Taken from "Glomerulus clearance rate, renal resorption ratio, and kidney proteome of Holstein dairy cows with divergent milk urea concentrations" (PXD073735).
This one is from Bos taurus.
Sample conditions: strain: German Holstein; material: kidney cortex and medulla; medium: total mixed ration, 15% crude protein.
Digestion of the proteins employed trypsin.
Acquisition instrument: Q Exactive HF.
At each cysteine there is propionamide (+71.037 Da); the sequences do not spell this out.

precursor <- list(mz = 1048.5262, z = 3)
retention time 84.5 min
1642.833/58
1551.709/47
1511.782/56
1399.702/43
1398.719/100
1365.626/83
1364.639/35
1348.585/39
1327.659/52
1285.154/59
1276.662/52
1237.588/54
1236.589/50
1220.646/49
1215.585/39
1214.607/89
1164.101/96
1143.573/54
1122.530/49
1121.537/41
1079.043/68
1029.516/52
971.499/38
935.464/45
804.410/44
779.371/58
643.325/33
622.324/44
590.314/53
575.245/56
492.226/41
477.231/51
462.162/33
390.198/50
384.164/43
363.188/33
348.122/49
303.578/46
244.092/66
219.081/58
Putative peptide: SMENIELGLSEAQVMLALANHLSTVESEK
Match probability: 99%
Modified residues: none; Elemental formula: C133H223N35O48S2; Calculated mass: 3142.5526 Da; Error: +1.3 ppm; Explained intensity: 58%; Bonds covered: 17 of 28; Source protein: Kinesin light chain 4 (KLC4, Q2HJJ0); Observed mass: 3142.557 Da; Residues whose order the peaks leave open: S1-M2, G8-L9, S10-V14, H21-L22, S23-V25, S27-K29
What each peak is: 1398.719 is y13, 1164.101 is y22^2, 1214.607 is y11, 1079.043 is y20^2, 244.092 is int(EN), 1285.154 is y24^2, 779.371 is y7, 219.081 is b2, 1642.833 is y15, 1511.782 is y14, 575.245 is b5, 1143.573 is y10, 1029.516 is y9, 1276.662 is y24-17^2, 1327.659 is y12, 390.198 is y7^2, 1220.646 is y23^2, 348.122 is b3, 492.226 is y4, 462.162 is b4, 363.188 is y3